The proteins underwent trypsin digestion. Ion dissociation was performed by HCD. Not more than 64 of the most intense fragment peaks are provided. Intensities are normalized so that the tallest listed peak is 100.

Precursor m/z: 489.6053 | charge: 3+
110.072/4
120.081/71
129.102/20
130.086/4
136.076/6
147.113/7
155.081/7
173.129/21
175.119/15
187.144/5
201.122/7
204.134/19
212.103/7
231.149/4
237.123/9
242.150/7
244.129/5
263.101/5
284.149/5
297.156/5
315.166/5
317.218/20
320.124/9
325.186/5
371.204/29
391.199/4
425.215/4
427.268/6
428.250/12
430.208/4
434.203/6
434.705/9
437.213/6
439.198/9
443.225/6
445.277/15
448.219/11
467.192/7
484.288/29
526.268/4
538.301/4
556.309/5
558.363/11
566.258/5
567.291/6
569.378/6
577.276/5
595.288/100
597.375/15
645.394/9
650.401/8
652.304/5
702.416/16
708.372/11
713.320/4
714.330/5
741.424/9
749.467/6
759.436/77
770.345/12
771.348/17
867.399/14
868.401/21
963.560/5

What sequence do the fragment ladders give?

The precursor, m/z 489.6053 with charge state 3+, has neutral mass 1465.794 Da.

y ladder, read from the C-terminal end, beginning with water plus a proton (19.018):
y1 147.113: +128.095 = K
y2 204.134: +57.021 = G
y3 317.218: +113.084 = L/I
y4 445.277: +128.059 = Q
y5 558.363: +113.086 = L/I
y6 645.394: +87.031 = S
y7 702.416: +57.022 = G
y8 759.436: +57.020 = G
Delta (MH+ - last y): 707.37 = a gap of unknown composition

b series, read from the N-terminus, starting from a proton (1.007):
b2 244.129: +243.122 = tentatively D + K, or R + S, order unknown
b3 391.199: +147.070 = F
b4 448.219: +57.020 = G
b5 595.288: +147.069 = F
b6 708.372: +113.084 = L/I

Reading, N- to C-terminus: {243.122}FGFLGGSLQLGK (unresolved stretches are given as masses). Mass does not tell L from I, so L stands for either.

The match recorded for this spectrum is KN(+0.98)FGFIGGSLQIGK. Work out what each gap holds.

The gap of 243.122 is KN(+0.98), calculated 243.122.
Its calculated mass is 1465.793 Da, and the precursor gives 1465.794.

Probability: 99%
Identified fragments: immonium F 120.081 | y1-H2O+ 129.102 | y1-NH3+ 130.086 | y1+ 147.113 | SL-CO internal 173.129 | SL internal 201.122 | y2+ 204.134 | LQ internal 242.150 | b2+ 244.129 | N(+0.98)F internal 263.101 | IGGS internal 315.166 | y3+ 317.218 | N(+0.98)FG internal 320.124 | b3+ 391.199 | y4-H2O+ 427.268 | y4-NH3+ 428.250 | b4-H2O+ 430.208 | y4+ 445.277 | b4+ 448.219 | N(+0.98)FGF internal 467.192 | y5+ 558.363 | b11-NH3++ 567.291 | b5-H2O+ 577.276 | b5+ 595.288 | y6+ 645.394 | y7+ 702.416 | b6+ 708.372 | y8-H2O+ 741.424 | y8+ 759.436